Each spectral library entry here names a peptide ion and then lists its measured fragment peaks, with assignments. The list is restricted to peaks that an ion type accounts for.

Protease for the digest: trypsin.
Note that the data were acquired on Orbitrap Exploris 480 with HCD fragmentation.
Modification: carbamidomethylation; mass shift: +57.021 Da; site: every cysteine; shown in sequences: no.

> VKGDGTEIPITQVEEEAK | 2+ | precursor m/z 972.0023
1143.589 Th / 100 y10
129.102 Th / 46 y1-H2O
800.414 Th / 28 b8
1385.716 Th / 18 y12
1256.671 Th / 15 y11
933.450 Th / 12 y8
687.328 Th / 10 b7
605.278 Th / 9 y5
668.362 Th / 9 internal PITQVE
558.290 Th / 8 b6
782.407 Th / 8 b8-H2O
218.149 Th / 7 y2
147.113 Th / 7 y1
704.346 Th / 6 y6
832.398 Th / 6 y7
476.235 Th / 6 y4
301.152 Th / 5 internal KGD
1010.555 Th / 5 b10
669.318 Th / 4 b7-H2O
1125.582 Th / 4 y10-H2O
440.251 Th / 4 internal PITQ
530.290 Th / 4 a6
130.086 Th / 4 y1-NH3
539.318 Th / 4 internal PITQV
1725.834 Th / 3 b16
457.238 Th / 3 b5
347.193 Th / 3 y3
Probability: 99%

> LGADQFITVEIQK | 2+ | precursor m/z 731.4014
147.113 Th / 100 y1
129.102 Th / 84 y1-H2O
171.113 Th / 71 b2
717.413 Th / 61 y6
830.498 Th / 54 y7
258.144 Th / 53 y2-NH3
977.565 Th / 44 y8
130.086 Th / 33 y1-NH3
120.081 Th / 28 imm(F)
517.299 Th / 25 y4
371.231 Th / 25 y3-NH3
357.176 Th / 24 b4
242.150 Th / 22 b3
388.255 Th / 21 y3
275.171 Th / 19 y2
143.118 Th / 17 a2
616.367 Th / 16 y5
257.161 Th / 14 y2-H2O
Probability: 99%

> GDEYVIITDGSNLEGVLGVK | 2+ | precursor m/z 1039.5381
1288.672 Th / 100 y13
302.098 Th / 83 b3
1401.759 Th / 79 y14
564.230 Th / 73 b5
465.161 Th / 70 b4
1515.847 Th / 56 y15 M+1
1514.848 Th / 54 y15
1072.600 Th / 53 y11
572.377 Th / 46 y6
136.076 Th / 45 imm(Y)
1187.621 Th / 45 y12
536.236 Th / 39 a5
416.288 Th / 37 y4
293.113 Th / 36 internal EY
173.056 Th / 35 b2
677.313 Th / 30 b6
303.204 Th / 26 y3
437.166 Th / 25 a4
701.428 Th / 25 y7
147.113 Th / 19 y1
129.102 Th / 18 y1-H2O
649.317 Th / 18 a6
392.181 Th / 15 internal EYV
263.141 Th / 14 internal YV
546.219 Th / 14 b5-H2O
213.160 Th / 14 internal VI
408.141 Th / 13 internal DEY
235.145 Th / 11 internal YV-CO
374.173 Th / 10 internal EYV-H2O
1015.573 Th / 10 y10
265.118 Th / 10 internal EY-CO
286.142 Th / 10 internal EGV
130.086 Th / 9 y1-NH3
1270.656 Th / 9 y13-H2O
447.148 Th / 9 b4-H2O
245.077 Th / 8 internal DE
185.166 Th / 8 internal VI-CO
814.514 Th / 8 y8
928.549 Th / 8 y9
1383.754 Th / 7 y14-H2O
1384.736 Th / 7 y14-NH3
515.356 Th / 7 y5
Probability: 99%

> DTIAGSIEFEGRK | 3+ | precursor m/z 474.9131
147.113 Th / 100 y1
129.102 Th / 89 y1-H2O
130.086 Th / 50 y1-NH3
765.389 Th / 42 y6
120.081 Th / 37 imm(F)
636.346 Th / 33 y5
189.087 Th / 31 a2
312.155 Th / 24 b3-H2O
547.286 Th / 18 y10²⁺
217.080 Th / 17 b2
458.224 Th / 17 b5
440.213 Th / 13 b5-H2O
511.767 Th / 13 y9²⁺
1022.527 Th / 13 y9
Probability: 99%